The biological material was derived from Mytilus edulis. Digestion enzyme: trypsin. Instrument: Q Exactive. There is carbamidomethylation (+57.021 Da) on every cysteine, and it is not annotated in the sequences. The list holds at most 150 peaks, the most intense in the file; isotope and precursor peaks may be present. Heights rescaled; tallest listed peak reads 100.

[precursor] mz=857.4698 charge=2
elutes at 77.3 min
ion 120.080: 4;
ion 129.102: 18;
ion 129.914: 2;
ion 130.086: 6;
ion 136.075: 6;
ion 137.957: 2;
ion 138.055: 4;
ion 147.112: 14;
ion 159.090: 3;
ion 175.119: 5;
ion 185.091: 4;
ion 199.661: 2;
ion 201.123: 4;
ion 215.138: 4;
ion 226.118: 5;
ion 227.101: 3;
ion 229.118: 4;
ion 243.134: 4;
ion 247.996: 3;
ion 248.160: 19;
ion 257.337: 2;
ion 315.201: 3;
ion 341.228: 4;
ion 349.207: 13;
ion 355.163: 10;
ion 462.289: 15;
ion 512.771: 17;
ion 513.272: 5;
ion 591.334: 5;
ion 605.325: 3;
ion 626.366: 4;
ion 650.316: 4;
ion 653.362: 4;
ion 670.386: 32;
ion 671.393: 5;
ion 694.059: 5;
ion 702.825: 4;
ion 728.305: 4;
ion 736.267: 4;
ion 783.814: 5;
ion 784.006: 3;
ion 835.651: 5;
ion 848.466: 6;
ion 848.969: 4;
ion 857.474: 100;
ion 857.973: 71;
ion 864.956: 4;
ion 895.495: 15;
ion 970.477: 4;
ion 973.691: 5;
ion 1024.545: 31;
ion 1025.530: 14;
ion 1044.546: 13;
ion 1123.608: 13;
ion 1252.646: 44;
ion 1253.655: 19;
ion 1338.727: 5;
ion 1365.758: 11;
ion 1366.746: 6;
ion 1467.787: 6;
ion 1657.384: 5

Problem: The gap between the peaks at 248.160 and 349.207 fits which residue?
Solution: Difference 101.047, in line with threonine (T) (residue mass 101.048).

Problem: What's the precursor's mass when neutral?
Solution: Taking the proton mass 1.00728 off the m/z and then multiplying by 2 gives 1712.925 Da.

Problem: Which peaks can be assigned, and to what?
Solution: 147.112 y1 +K | 248.160 y2 +T | 349.207 y3 +T | 462.289 y4 +L | 591.334 y5 +E | 1044.546 y9 | 341.228 b3 +ALR | 670.386 b6 +DTL | 895.495 b8 +PQ | 1024.545 b9 +E | 512.771 b9 2+ | 1123.608 b10 +V | 1252.646 b11 +E | 129.102 y1-H2O | 130.086 y1-NH3 | 653.362 b6-NH3 | 848.466 prec-H2O 2+ | 857.474 prec 2+ | 201.123 int. EV-CO | 215.138 int. TL | 226.118 int. PQ | 229.118 int. EV | 243.134 int. EL | 513.272 b9 2+ iso1 | 671.393 b6 iso1 | 848.969 prec-H2O 2+ iso1 | 857.973 prec 2+ iso1 | 1253.655 b11 iso1

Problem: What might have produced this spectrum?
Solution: ALRDTLPQEVELTTK
Conf.: 0.99
Competing matches: n/a

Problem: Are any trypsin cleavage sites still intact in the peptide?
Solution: Missed cleavage count: 1; located after R3.

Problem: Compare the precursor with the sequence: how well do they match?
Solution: The mass error is -3.4 ppm, as the calculated m/z is 857.4727.

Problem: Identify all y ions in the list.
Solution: y1, y2, y3, y4, y5 and y9.